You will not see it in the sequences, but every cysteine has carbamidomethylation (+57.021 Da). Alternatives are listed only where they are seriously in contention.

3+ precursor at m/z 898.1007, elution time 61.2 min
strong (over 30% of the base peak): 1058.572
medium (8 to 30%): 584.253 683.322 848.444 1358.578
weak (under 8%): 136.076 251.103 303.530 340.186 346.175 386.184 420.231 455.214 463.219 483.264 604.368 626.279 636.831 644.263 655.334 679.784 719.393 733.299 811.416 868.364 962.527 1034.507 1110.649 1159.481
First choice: YSLFDPCKEM(ox)AYIPLEDEVKTK
Reliability: 0.90
Formula: C121H186N26O39S2; Theoretical neutral mass: 2691.2812 Da; Error: -0.3 ppm; Explained intensity: 82%; Bonds covered: 8 of 21; Protein's organism: Chlamydomonas reinhardtii; Observed mass: 2691.280 Da; Stretches of unproven order: Y1-S2, L3-D5, P6-M10, Y12-I13, P14-L15, E18-K22
Fragment matches: 136.076 is Imm-Y, 251.103 is b2, 340.186 is PLE internal, 346.175 is b3-18, 386.184 is PCK internal, 455.214 is PLED internal, 463.219 is SLFD internal, 584.253 is PLEDE internal, 604.368 is y5, 626.279 is b5, 644.263 is b10^2+, 679.784 is b11^2+, 683.322 is PLEDEV internal, 719.393 is y6, 733.299 is PCKEM(ox)A internal, 848.444 is y7, 1058.572 is y9, 1358.578 is b11

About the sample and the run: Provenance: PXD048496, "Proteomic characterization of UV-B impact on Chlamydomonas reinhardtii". The origin of the sample is Chlamydomonas reinhardtii. The sample: material: cells, membrane-enriched pellet; treatment: control (UV-B blocked); time: 16 h; medium: High Salt Medium. Digest: trypsin. The mass spectrometer was Q Exactive HF.